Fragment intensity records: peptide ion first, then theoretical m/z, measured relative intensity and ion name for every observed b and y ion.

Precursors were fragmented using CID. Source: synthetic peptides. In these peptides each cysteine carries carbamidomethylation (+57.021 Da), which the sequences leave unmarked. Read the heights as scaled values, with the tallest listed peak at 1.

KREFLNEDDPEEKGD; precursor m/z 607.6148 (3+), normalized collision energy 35
    (191.066, 0.010) y2
    (319.161, 0.060) y3
    (337.653, 0.170) y6²⁺
    (337.703, 0.070) b5²⁺
    (394.724, 0.040) b6²⁺
    (395.167, 0.020) y7²⁺
    (414.246, 0.020) b3
    (448.204, 0.090) y4
    (459.246, 0.090) b7²⁺
    (516.759, 0.360) b8²⁺
    (561.314, 0.020) b4
    (574.223, 1.000) y10²⁺
    (577.246, 0.050) y5
    (674.398, 0.840) b5
    (687.320, 0.200) b11²⁺
    (751.842, 0.290) b12²⁺
    (788.441, 0.050) b6
    (789.326, 0.150) y7
    (815.889, 0.150) b13²⁺
    (844.400, 0.040) b14²⁺
    (846.871, 0.020) y14²⁺
    (904.353, 0.110) y8
    (917.484, 0.020) b7
    (1032.511, 0.020) b8
    (1033.396, 0.040) y9
    (1147.538, 0.120) b9

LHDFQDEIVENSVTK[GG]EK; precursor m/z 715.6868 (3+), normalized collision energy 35
    (251.150, 0.180) b2
    (257.126, 0.040) b4²⁺
    (259.650, 0.030) y3²⁺
    (276.155, 0.120) y2
    (310.174, 0.030) y4²⁺
    (321.156, 0.020) b5²⁺
    (359.708, 0.050) y5²⁺
    (366.177, 0.060) b3
    (378.669, 0.020) b6²⁺
    (403.224, 0.090) y6²⁺
    (443.190, 0.150) b7²⁺
    (460.246, 0.100) y7²⁺
    (499.733, 0.250) b8²⁺
    (513.246, 0.110) b4
    (518.293, 0.340) y3
    (524.767, 0.100) y8²⁺
    (549.267, 0.190) b9²⁺
    (574.301, 0.300) y9²⁺
    (613.788, 0.220) b10²⁺
    (619.341, 1.000) y4
    (641.304, 0.300) b5
    (670.810, 0.210) b11²⁺
    (695.365, 0.180) y11²⁺
    (718.409, 0.020) y5
    (752.878, 0.060) y12²⁺
    (756.331, 0.160) b6
    (763.860, 0.070) b13²⁺
    (805.441, 0.450) y6
    (814.384, 0.250) b14²⁺
    (816.907, 0.040) y13²⁺
    (885.374, 0.560) b7
    (890.442, 0.180) y14²⁺
    (919.484, 0.640) y7
    (935.453, 0.260) b15²⁺
    (947.955, 0.760) y15²⁺
    (998.458, 0.690) b8
    (999.974, 0.470) b16²⁺
    (1016.485, 0.080) y16²⁺
    (1048.527, 0.380) y8
    (1097.526, 0.270) b9
    (1147.595, 0.230) y9
    (1226.569, 0.110) b10
    (1260.679, 0.030) y10
    (1340.612, 0.020) b11

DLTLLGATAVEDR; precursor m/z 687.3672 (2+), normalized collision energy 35
    (229.118, 0.010) b2
    (290.146, 0.060) y2
    (330.166, 0.060) b3
    (419.188, 0.180) y3
    (443.250, 0.140) b4
    (518.257, 0.290) y4
    (522.788, 0.020) y10²⁺
    (556.334, 0.410) b5
    (573.312, 0.100) y11²⁺
    (589.294, 0.260) y5
    (613.356, 0.110) b6
    (761.379, 0.170) y7
    (785.440, 0.160) b8
    (818.400, 1.000) y8
    (856.477, 0.090) b9
    (931.484, 0.300) y9
    (955.546, 0.120) b10
    (1044.568, 0.060) y10
    (1084.589, 0.050) b11
    (1145.616, 0.020) y11

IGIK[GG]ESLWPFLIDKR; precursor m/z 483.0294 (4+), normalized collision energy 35
    (171.113, 0.020) b2
    (175.119, 0.010) y1
    (263.671, 0.020) b4²⁺
    (284.197, 0.030) b3
    (296.848, 0.110) y7³⁺
    (303.214, 0.100) y2
    (328.192, 0.030) b5²⁺
    (358.875, 0.210) y8³⁺
    (371.708, 0.040) b6²⁺
    (396.242, 0.080) y6²⁺
    (418.241, 0.010) y3
    (425.580, 0.070) y10³⁺
    (428.250, 0.180) b7²⁺
    (444.769, 1.000) y7²⁺
    (468.594, 0.080) y11³⁺
    (521.290, 0.160) b8²⁺
    (526.335, 0.030) b4
    (531.325, 0.010) y4
    (537.808, 0.850) y8²⁺
    (549.307, 0.120) y12³⁺
    (587.002, 0.260) y13³⁺
    (594.350, 0.200) y9²⁺
    (606.009, 0.450) y14³⁺
    (637.866, 0.140) y10²⁺
    (644.409, 0.020) y5
    (655.377, 0.060) b5
    (702.388, 0.020) y11²⁺
    (742.409, 0.060) b6
    (855.493, 0.090) b7

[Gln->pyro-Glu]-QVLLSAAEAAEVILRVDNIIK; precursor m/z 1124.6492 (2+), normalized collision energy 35
    (324.192, 0.090) b3
    (373.281, 0.090) y3
    (437.276, 0.590) b4
    (487.324, 0.600) y4
    (524.308, 0.330) b5
    (591.882, 0.100) y10²⁺
    (595.345, 0.350) b6
    (602.351, 0.250) y5
    (656.403, 0.140) y11²⁺
    (666.382, 0.520) b7
    (701.419, 0.240) y6
    (727.440, 0.520) y13²⁺
    (774.443, 0.160) b15²⁺
    (791.962, 0.160) y14²⁺
    (795.425, 0.470) b8
    (823.977, 0.340) b16²⁺
    (827.480, 0.180) y15²⁺
    (857.520, 0.480) y7
    (862.999, 0.080) y16²⁺
    (866.462, 0.570) b9
    (881.491, 0.200) b17²⁺
    (906.515, 0.400) y17²⁺
    (937.499, 0.470) b10
    (938.512, 0.400) b18²⁺
    (963.057, 0.320) y18²⁺
    (970.604, 0.530) y8
    (995.054, 0.630) b19²⁺
    (1019.599, 0.240) y19²⁺
    (1051.596, 0.260) b20²⁺
    (1066.542, 0.500) b11
    (1069.133, 0.840) y20²⁺
    (1083.688, 0.760) y9
    (1165.610, 0.420) b12
    (1182.757, 0.750) y10
    (1278.694, 0.300) b13
    (1311.799, 0.470) y11
    (1382.837, 0.490) y12
    (1391.778, 0.090) b14
    (1453.874, 0.590) y13
    (1547.879, 0.400) b15
    (1582.916, 0.290) y14
    (1646.948, 0.350) b16
    (1653.953, 0.300) y15
    (1724.990, 0.140) y16
    (1761.974, 1.000) b17
    (1812.023, 0.120) y17
    (1876.017, 0.220) b18
    (1925.107, 0.020) y18
    (1989.102, 0.420) b19

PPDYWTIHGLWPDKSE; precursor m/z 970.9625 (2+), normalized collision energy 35
    (310.140, 0.070) b3
    (363.187, 0.130) y3
    (473.203, 0.050) b4
    (478.214, 0.030) y4
    (534.251, 0.060) b9²⁺
    (534.759, 0.010) y9²⁺
    (575.267, 0.650) y5
    (590.793, 0.030) b10²⁺
    (591.301, 0.030) y10²⁺
    (641.825, 0.020) y11²⁺
    (659.282, 0.090) b5
    (683.833, 0.090) b11²⁺
    (732.359, 0.040) b12²⁺
    (760.330, 0.040) b6
    (761.346, 0.410) y6
    (789.872, 0.200) b13²⁺
    (816.396, 0.110) y13²⁺
    (853.920, 0.410) b14²⁺
    (873.414, 0.240) b7
    (874.430, 0.280) y7
    (897.436, 0.460) b15²⁺
    (922.436, 0.350) y15²⁺
    (931.452, 0.400) y8
    (1010.473, 0.240) b8
    (1067.495, 0.090) b9
    (1068.511, 0.330) y9
    (1180.579, 0.430) b10
    (1181.595, 0.380) y10
    (1282.643, 0.110) y11
    (1366.658, 1.000) b11
    (1468.722, 0.040) y12
    (1578.738, 0.170) b13
    (1631.785, 0.100) y13

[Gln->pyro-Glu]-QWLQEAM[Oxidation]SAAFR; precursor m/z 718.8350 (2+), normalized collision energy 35
    (298.119, 0.030) b2
    (322.187, 0.550) y2
    (349.668, 0.010) y6²⁺
    (393.224, 0.840) y3
    (411.203, 0.280) b3
    (449.708, 0.010) y8²⁺
    (464.262, 0.230) y4
    (513.737, 0.550) y9²⁺
    (539.261, 0.200) b4
    (551.294, 0.680) y5
    (570.279, 0.670) y10²⁺
    (663.319, 0.040) y11²⁺
    (668.304, 0.470) b5
    (698.329, 0.530) y6
    (739.341, 0.320) b6
    (769.366, 0.860) y7
    (886.376, 0.520) b7
    (898.409, 1.000) y8
    (973.408, 0.130) b8
    (1026.467, 0.810) y9
    (1044.446, 0.140) b9
    (1115.483, 0.510) b10
    (1262.551, 0.250) b11